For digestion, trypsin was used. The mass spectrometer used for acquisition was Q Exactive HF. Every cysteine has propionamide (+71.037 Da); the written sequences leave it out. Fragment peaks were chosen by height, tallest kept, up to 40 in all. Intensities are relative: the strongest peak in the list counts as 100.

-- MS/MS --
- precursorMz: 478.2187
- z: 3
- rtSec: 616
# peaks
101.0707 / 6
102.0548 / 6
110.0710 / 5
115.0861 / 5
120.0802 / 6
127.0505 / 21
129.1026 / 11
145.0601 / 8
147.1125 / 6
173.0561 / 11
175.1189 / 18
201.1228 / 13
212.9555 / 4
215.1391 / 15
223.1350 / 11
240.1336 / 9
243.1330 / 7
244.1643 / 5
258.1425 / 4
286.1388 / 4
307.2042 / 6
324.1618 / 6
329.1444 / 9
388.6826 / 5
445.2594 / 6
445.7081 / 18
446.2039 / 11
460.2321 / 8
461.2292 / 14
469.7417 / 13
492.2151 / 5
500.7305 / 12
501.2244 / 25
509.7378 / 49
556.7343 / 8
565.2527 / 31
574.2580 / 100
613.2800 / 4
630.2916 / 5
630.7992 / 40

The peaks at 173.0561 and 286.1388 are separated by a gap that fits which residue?
The separation is 113.0827, consistent with leucine or isoleucine (L/I) at residue mass 113.0841.

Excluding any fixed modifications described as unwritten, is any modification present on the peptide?
The answer is no.

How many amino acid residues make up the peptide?
The peptide has 12 residues.

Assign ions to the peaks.
ion	m/z
y1 +R	175.12
y3 +NR	445.26
y3^2	223.14
y5^2 +SD	324.16
y6^2 +E	388.68
y7^2 +N	445.71
y8^2 +Q	509.74
y9^2 +E	574.26
y10^2 +I	630.80
b2 +GD	173.06
b3 +I	286.14
y5-NH3	630.29
y8-H2O^2	500.73
y8-NH3^2	501.22
y9-H2O^2	565.25
a2	145.06
a3	258.14
int. IE-CO	215.14
int. IE	243.13
immonium Q	101.07
immonium E	102.05

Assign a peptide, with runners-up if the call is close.
GDIEQNESDNRR [very high, 99%]

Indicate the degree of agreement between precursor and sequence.
Calculation gives m/z 478.2186, hence an error of +0.3 ppm.

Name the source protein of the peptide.
Ras GTPase-activating protein-binding protein 2 (G3BP2, F6R199), residues 312 to 323.

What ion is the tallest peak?
Identity of m/z 574.2580: y9^2 - the last 9 residues (EQNESDNRR), charge 2+.

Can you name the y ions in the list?
y1, y3, y5, y6, y7, y8, y9 and y10.